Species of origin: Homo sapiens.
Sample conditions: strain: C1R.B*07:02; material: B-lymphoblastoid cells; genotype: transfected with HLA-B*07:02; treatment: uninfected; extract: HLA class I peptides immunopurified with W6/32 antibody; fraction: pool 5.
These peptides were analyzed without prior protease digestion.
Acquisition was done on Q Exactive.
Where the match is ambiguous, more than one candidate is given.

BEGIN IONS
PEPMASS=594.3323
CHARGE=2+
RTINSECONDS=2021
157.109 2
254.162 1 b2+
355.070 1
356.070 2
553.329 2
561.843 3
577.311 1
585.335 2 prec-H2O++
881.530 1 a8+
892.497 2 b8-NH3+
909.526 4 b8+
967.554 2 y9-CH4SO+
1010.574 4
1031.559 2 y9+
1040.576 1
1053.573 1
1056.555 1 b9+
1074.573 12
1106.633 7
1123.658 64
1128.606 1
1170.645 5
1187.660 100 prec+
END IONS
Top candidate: RPGLTIRDM(ox)L (probable, 90%)
PTMs: oxidation on M9
Molecular formula: C50H90N16O15S
Error: +0.7 ppm
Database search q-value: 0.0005
Protein: Regulator of G-protein signaling 14 (RGS14, O43566)
Location: 319-328
Neutral mass: 1186.650 Da